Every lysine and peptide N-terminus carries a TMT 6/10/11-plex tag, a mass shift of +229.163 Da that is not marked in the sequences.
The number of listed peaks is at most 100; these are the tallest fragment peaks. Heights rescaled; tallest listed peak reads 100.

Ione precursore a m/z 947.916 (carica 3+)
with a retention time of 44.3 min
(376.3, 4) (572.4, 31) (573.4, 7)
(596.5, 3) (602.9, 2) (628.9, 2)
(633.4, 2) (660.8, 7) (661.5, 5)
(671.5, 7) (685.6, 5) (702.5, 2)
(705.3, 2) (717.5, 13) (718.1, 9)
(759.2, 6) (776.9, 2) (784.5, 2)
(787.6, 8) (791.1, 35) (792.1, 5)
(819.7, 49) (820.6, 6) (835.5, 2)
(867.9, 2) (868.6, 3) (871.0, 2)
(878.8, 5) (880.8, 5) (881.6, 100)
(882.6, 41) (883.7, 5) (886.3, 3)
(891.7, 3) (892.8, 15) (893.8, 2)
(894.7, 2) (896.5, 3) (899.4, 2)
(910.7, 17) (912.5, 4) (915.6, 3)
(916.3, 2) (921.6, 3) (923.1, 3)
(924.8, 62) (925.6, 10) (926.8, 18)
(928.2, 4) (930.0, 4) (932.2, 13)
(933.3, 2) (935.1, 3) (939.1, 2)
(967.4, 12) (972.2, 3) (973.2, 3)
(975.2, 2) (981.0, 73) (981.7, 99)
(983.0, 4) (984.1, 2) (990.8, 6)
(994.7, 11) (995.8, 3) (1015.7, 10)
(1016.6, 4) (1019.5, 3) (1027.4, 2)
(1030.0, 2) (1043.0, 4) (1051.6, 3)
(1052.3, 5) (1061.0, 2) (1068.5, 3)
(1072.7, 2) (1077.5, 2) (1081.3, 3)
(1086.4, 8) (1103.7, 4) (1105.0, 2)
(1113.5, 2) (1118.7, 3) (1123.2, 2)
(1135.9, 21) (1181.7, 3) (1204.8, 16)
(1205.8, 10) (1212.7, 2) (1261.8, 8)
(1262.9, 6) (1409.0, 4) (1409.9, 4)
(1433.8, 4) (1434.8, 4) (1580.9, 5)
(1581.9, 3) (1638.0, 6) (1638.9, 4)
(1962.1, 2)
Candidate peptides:
1. TKVM[Oxidation]QEEIFGPILPIVPVK: secure
PTMs: oxidation on M4
Matched intensity: 58%
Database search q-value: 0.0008
Order not shown by the fragments: T1-V3, M4-E7, P11-I12, P17-V18
Fragment annotation: 376.3 -> y1; 572.4 -> y3; 784.5 -> y5; 881.6 -> y6; 994.7 -> y7; 1204.8 -> y9; 602.9 -> y9++; 1261.8 -> y10; 1409.0 -> y11; 787.6 -> b3; 660.8 -> b7++; 1433.8 -> b8; 717.5 -> b8++; 1580.9 -> b9; 791.1 -> b9++; 1638.0 -> b10; 819.7 -> b10++; 924.8 -> b12++; 981.0 -> b13++; 1086.4 -> b15++; 1135.9 -> b16++; 573.4 -> y3 isotope; 882.6 -> y6 isotope; 995.8 -> y7 isotope; 1205.8 -> y9 isotope; 1262.9 -> y10 isotope; 1409.9 -> y11 isotope; 1434.8 -> b8 isotope; 1581.9 -> b9 isotope; 1638.9 -> b10 isotope

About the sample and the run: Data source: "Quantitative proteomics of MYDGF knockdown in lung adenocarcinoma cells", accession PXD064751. Material from Homo sapiens was analysed. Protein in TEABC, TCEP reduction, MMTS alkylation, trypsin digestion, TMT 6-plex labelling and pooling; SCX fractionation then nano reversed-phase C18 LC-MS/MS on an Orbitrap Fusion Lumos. Digestion: trypsin. Recorded with CID fragmentation (instrument: Orbitrap Fusion Lumos). Fragment m/z values are accurate only to about 0.5.